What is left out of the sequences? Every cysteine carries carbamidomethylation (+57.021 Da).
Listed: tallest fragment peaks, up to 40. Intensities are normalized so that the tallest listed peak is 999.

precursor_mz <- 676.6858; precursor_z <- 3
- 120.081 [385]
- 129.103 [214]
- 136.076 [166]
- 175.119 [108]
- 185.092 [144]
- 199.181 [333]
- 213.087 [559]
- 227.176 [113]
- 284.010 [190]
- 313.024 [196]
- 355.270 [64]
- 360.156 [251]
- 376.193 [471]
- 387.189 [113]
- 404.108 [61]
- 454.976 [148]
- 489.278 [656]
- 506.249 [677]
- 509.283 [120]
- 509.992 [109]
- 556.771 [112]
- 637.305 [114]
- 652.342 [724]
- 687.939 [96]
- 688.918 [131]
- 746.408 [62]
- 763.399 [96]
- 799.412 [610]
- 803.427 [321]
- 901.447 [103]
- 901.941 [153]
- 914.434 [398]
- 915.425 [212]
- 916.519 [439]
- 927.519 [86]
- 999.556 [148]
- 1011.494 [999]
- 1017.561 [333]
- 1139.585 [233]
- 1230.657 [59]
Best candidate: KLIFEDGLTPDFYLSNR
Est. probability: 99%
Modified residues: none; Formula: C94H142N22O28; Monoisotopic mass: 2027.0364 Da; Error: -0.4 ppm; Share of listed intensity explained: 79%; Protein match: Fanconi anemia core complex-associated protein 24 (FAAP24, Q9BTP7); Position in protein: 39-55; Neutral mass: 2027.036 Da; Residues whose order the peaks leave open: K1-I3, F4-D6, S15-N16
Fragment annotation: y1 = 175.119; y3 = 376.193; y4 = 489.278; y5 = 652.342; y6 = 799.412; y7 = 914.434; y8 = 1011.494; y8 2+ = 506.249; y9 2+ = 556.771; b3 = 355.270; b6 = 746.408; b7 = 803.427; b8 = 916.519; b9 = 1017.561; b9 2+ = 509.283; b9-H2O = 999.556; PD-CO internal = 185.092; LI-CO internal = 199.181; PD internal = 213.087; LI internal = 227.176; PDF internal = 360.156; DGLT internal = 387.189; immonium F = 120.081; immonium Y = 136.076

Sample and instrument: Sample from Homo sapiens. These are HCD spectra.